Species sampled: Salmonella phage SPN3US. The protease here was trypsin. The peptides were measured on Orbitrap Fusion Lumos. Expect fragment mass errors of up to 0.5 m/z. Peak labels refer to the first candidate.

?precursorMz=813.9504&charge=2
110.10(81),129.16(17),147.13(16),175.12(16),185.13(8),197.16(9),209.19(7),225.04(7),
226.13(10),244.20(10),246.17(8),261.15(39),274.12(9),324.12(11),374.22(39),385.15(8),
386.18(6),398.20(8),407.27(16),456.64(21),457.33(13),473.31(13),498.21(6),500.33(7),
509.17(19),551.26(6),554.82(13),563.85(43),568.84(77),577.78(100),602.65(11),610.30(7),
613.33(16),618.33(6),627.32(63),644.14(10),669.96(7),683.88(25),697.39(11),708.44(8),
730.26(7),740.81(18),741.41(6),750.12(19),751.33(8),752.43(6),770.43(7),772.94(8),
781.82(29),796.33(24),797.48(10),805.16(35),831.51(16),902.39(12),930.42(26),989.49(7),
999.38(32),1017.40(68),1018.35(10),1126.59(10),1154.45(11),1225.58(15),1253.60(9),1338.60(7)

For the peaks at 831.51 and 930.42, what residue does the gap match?
The separation is 98.91, consistent with valine (V) at residue mass 99.07.

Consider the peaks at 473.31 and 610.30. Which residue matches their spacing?
Measured gap 136.99 versus residue mass 137.06: a match to histidine (H).

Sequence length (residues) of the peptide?
It contains 15 residues.

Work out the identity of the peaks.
{"147.13": "y1+ +K", "261.15": "y2+ +N", "374.22": "y3+ +I", "473.31": "y4+ +V", "610.30": "y5+ +H", "697.39": "y6+ +S", "796.33": "y7+ +V", "730.26": "b7+", "831.51": "b8+ +T", "930.42": "b9+ +V", "1017.40": "b10+ +S", "1154.45": "b11+ +H", "577.78": "b11++", "1253.60": "b12+ +V", "627.32": "b12++", "683.88": "b13++ +I", "244.20": "y2-NH3+", "324.12": "b3-H2O+", "999.38": "b10-H2O+", "989.49": "a10+", "1126.59": "a11+", "1338.60": "a13+", "129.16": "a1+ or y1-H2O+", "805.16": "precursor-H2O++", "110.10": "H immonium", "797.48": "y7+ iso1", "1018.35": "b10+ iso1"}

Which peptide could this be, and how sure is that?
RANVSTTTVSHVINK
Estimated confidence: very high, 99%
Also possible: none found

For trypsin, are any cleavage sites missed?
missed=1; after R1.